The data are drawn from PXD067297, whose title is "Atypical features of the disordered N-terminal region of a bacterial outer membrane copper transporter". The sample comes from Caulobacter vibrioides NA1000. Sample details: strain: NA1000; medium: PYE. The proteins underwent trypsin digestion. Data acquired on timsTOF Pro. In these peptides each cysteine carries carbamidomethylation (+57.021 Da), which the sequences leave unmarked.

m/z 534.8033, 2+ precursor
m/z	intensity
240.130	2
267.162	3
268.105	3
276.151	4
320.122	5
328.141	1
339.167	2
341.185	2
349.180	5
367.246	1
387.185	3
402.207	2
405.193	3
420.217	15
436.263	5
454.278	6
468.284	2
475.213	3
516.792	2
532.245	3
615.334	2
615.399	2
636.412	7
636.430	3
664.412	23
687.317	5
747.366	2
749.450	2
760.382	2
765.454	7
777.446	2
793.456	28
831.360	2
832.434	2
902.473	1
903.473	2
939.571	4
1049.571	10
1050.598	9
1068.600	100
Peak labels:
y2+ +KE	276.151
y3+ +E	405.193
y5+ +PI	615.334
b3+ +RPL	367.246
b4+ +S	454.278
b6+ +PI	664.412
b7+ +E	793.456
y3-H2O+	387.185
b4-H2O+	436.263
b5-H2O++	267.162
p+	1068.600
int PIEK	468.284
Proposed peptide: RPLSPIEKE
Certainty: 0.95
Theoretical neutral mass: 1067.5975 Da
Error: -5.1 ppm
Backbone bonds with an ion: 4 of 8
Protein's organism: Caulobacter vibrioides
Neutral mass: 1067.592 Da
Order taken from the database: R1-L3, P5-I6, K8-E9